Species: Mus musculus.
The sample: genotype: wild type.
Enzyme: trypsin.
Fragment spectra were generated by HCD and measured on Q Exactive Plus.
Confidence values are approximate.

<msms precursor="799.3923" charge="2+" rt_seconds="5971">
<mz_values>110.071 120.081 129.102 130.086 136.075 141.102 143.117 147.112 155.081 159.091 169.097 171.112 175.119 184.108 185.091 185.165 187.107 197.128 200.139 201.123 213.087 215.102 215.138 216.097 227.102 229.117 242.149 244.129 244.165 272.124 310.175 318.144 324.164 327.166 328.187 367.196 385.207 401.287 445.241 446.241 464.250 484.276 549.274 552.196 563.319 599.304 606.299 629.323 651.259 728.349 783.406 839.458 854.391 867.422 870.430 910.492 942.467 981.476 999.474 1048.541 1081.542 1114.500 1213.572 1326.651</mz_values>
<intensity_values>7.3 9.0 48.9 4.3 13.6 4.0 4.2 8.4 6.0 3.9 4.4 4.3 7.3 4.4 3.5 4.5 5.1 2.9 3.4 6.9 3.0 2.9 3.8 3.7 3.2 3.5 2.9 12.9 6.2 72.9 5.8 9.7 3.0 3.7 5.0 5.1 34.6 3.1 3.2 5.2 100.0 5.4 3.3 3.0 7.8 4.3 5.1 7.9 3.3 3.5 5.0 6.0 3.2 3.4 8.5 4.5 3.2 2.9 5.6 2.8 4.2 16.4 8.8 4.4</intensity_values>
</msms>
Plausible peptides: {"(cam)-VDLVDESGYVPGYK": 0.70, "something else": 0.30}
Neutral mass: 1596.770 Da
Peak identities: a1 (129.102), y1-NH3 (130.086), imm(Y) (136.075), y1 (147.112), internal-PG (155.081), internal-VD-CO (187.107), internal-VP (197.128), internal-DL-CO (201.123), internal-VD (215.102), internal-DL (229.117), a2 (244.129), b2 (272.124), y2 (310.175), internal-PGY (318.144), internal-DLV (328.187), y3 (367.196), b3 (385.207), y4-H2O (446.241), y4 (464.250), b4 (484.276), y5 (563.319), b5 (599.304), b6 (728.349), y7 (783.406), b8-H2O (854.391), y8 (870.430), y9-H2O (981.476), y9 (999.474), y10 (1114.500), y11 (1213.572), y12 (1326.651)